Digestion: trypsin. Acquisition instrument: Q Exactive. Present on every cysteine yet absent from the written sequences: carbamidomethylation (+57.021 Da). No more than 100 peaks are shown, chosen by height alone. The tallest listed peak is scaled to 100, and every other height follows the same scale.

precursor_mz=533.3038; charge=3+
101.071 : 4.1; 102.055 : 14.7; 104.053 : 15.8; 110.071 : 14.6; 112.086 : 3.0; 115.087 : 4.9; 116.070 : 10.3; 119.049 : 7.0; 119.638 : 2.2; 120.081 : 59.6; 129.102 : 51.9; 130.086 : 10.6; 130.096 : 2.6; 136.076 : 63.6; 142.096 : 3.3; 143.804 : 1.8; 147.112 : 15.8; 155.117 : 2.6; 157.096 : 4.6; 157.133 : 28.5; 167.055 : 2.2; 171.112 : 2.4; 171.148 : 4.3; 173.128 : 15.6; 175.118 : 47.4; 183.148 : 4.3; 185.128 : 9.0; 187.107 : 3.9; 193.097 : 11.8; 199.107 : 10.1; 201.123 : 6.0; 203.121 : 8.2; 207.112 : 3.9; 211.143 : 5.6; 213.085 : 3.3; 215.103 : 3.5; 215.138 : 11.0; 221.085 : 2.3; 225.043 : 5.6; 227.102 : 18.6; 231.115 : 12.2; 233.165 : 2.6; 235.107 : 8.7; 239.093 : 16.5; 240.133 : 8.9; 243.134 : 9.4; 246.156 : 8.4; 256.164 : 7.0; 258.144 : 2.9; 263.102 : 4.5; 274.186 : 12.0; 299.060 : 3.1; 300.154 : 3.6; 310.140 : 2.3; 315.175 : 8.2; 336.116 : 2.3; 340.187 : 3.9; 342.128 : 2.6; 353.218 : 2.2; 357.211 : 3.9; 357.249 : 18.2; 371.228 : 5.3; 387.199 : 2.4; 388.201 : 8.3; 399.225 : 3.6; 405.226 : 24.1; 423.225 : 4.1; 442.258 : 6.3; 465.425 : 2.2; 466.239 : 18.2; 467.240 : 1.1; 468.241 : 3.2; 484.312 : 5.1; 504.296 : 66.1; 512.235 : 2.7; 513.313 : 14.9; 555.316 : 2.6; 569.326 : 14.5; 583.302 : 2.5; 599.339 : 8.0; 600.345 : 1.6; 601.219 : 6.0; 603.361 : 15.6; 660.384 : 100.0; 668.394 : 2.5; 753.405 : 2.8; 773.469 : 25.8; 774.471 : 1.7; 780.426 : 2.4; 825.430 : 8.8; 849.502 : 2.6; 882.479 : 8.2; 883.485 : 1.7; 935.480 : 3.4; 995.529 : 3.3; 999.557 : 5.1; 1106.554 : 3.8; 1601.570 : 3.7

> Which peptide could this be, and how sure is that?
IEKIDPELGVVMVR
Chance of being right: 99%

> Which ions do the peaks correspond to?
102.06: E immonium
104.05: M immonium
112.09: R-NH3 immonium
175.12: y1+
203.12: y3++
215.14: a2+
243.13: b2+
256.16: internal-GVV
274.19: y2+
340.19: b6-NH3++
342.13: internal-DPE
353.22: b3-H2O+
357.21: internal-KID
371.23: b3+
388.20: y3-NH3+
405.23: y3+
484.31: b4+
504.30: y4+
599.34: b5+
600.35: b5+ M+1
603.36: y5+
660.38: y6+
773.47: y7+
774.47: y7+ M+1
825.43: b7+
995.53: b9+
999.56: y9+
Likely interfering peptide: AIDVVPDPLK (2+, m/z 533.81): y1+ 147.11, b2+ 185.13, b3+ 300.15, y3+ 357.25, b4+ 399.23, y5+ 569.33, y6+ 668.39